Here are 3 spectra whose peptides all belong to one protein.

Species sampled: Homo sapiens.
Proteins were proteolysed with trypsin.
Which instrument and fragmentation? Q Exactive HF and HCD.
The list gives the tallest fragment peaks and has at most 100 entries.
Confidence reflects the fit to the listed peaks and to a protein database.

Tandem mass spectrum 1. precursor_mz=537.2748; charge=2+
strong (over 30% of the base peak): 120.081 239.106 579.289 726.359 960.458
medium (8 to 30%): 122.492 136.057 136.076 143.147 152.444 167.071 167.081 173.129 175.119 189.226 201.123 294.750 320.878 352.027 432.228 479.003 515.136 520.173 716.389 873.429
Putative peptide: LSFFEQFR [confident, 99%]
Assigned peaks: 120.081 -> immonium F, 173.129 -> a2, 175.119 -> y1, 201.123 -> b2, 579.289 -> y4, 726.359 -> y5, 873.429 -> y6, 960.458 -> y7

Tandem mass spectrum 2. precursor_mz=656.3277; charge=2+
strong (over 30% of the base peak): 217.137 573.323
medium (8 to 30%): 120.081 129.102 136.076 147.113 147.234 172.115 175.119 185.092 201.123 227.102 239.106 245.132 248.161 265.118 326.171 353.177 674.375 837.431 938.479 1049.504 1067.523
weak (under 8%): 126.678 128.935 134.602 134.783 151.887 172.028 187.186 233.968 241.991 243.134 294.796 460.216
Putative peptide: MLETYTPEVTK [confident, 99%]
Assigned peaks: 129.102 -> y1-H2O, 136.076 -> immonium Y, 147.113 -> y1, 201.123 -> internal-VT, 217.137 -> a2, 227.102 -> internal-PE, 243.134 -> internal-LE, 245.132 -> b2, 248.161 -> y2, 265.118 -> internal-TY, 326.171 -> internal-PEV, 573.323 -> y5, 674.375 -> y6, 837.431 -> y7, 938.479 -> y8, 1049.504 -> y9-H2O, 1067.523 -> y9

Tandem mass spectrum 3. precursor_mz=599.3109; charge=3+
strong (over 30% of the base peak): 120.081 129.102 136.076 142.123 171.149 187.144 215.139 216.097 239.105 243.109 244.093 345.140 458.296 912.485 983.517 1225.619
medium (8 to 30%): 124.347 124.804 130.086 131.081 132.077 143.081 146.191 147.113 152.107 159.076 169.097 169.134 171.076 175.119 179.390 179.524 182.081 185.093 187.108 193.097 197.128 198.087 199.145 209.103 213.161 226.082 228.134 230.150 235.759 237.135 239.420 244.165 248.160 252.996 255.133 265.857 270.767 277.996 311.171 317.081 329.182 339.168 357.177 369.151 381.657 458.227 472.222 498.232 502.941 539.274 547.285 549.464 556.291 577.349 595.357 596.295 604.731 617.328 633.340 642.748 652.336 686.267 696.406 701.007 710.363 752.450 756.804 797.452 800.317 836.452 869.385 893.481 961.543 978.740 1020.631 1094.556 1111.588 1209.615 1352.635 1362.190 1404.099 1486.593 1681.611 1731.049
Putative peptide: LTNEINQADTTHPLTK [confident, 99%]
Assigned peaks: 129.102 -> y1-H2O, 130.086 -> y1-NH3, 147.113 -> y1, 187.144 -> a2, 197.128 -> b2-H2O, 215.139 -> b2, 230.150 -> y2-H2O, 248.160 -> y2, 311.171 -> b3-H2O, 329.182 -> b3, 339.168 -> internal-NEI-H2O, 345.140 -> internal-TNE, 357.177 -> internal-NEI, 458.227 -> b4, 458.296 -> y4, 547.285 -> y10-H2O++, 556.291 -> y10++, 577.349 -> y5-H2O, 595.357 -> y5, 696.406 -> y6, 797.452 -> y7, 912.485 -> y8, 983.517 -> y9, 1094.556 -> y10-NH3, 1225.619 -> y11

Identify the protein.
Exportin-7 (XPO7, Q9UIA9).

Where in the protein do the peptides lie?
LTNEINQADTTHPLTK (158-173), MLETYTPEVTK (401-411), LSFFEQFR (551-558).

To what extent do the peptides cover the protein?
They account for 35 of the protein's 1087 residues (3%).